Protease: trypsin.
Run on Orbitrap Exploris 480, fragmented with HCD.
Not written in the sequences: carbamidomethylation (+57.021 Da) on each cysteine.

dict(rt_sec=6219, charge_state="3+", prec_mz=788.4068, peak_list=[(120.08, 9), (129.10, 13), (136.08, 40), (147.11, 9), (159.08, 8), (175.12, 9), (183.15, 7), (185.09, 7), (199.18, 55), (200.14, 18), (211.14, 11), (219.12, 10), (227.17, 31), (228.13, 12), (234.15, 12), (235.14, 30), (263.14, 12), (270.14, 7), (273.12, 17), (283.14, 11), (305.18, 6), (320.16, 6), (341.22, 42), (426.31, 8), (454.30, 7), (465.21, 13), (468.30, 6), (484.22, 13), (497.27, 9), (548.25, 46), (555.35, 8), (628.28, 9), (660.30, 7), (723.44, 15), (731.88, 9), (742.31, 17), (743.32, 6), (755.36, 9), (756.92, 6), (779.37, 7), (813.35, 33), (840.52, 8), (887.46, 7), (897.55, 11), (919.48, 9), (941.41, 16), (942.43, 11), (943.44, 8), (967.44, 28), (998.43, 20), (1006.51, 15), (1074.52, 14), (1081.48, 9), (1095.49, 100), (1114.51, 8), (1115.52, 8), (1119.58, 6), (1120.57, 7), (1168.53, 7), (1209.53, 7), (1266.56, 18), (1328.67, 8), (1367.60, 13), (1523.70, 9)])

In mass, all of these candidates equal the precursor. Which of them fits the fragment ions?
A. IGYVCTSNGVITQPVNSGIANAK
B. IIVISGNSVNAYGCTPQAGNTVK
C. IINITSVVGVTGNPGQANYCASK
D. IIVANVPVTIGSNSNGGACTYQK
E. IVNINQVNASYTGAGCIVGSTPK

C. Matching b and y ions: 1 for A, 2 for B, 21 for C, 4 for D and 1 for E.

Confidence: confident, 99%
Fragment ions:
y1 147.11
y2 234.15
y3 305.18
y4 465.21
y5 628.28
y6 742.31
y7 813.35
y8 941.41
y9 998.43
y10 1095.49
y10++ 548.25
y11 1209.53
y12 1266.56
y13 1367.60
y15 1523.70
b2 227.17
b3 341.22
b4 454.30
b5 555.35
b8 840.52
b9 897.55
y1-H2O 129.10
b7-H2O 723.44
a2 199.18
a4 426.31
int TG 159.08
int IN-CO 200.14
int IN 228.13
int TGN 273.12
int PGQ 283.14
imm Y 136.08